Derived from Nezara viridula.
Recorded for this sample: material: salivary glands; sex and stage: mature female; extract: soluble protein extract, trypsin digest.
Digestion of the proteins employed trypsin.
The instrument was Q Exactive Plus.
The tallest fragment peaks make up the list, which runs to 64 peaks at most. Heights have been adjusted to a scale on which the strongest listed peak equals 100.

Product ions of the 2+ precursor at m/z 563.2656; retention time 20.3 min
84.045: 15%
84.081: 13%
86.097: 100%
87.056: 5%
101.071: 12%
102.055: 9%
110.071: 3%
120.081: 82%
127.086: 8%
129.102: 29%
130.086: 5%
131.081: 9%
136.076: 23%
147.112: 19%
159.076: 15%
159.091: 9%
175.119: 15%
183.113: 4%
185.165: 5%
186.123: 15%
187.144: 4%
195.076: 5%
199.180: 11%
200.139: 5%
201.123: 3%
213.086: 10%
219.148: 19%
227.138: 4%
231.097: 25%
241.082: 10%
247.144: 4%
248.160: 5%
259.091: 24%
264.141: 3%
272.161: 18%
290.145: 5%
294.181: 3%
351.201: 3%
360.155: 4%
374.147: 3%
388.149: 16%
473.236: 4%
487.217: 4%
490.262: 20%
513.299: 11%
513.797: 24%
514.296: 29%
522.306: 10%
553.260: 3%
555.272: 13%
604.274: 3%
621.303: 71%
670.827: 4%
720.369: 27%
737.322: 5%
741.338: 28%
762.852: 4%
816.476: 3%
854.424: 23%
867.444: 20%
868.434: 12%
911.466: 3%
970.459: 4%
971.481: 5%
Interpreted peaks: 147.112 = y1; 248.160 = y2; 490.262 = y4; 621.303 = y5; 720.369 = y6; 867.444 = y7; 259.091 = b2; 129.102 = y1-H2O; 130.086 = y1-NH3; 473.236 = y4-NH3; 604.274 = y5-NH3; 241.082 = b2-H2O; 388.149 = b3-H2O; 487.217 = b4-H2O; 102.055 = a1; 231.097 = a2; 374.147 = int(MNQ); 84.045 = imm. E-H2O; 84.081 = imm. K-NH3; 87.056 = imm. N; 101.071 = imm. Q; 120.081 = imm. F
Possible peptides:
1. EEFVMNQTK 0.99
Modified residues: none
Chemical formula: C48H76N12O17S
Monoisotopic mass: 1124.5172 Da
Matched intensity: 46%
Backbone bonds with an ion: 6 of 8
Neutral mass: 1124.517 Da
Residues whose order the peaks leave open: N6-Q7
Looks chimeric with: SAIISTYNEK (2+, m/z 563.29): 159.076 = b2; 272.161 = b3; 553.260 = y4; 741.338 = y6; 854.424 = y7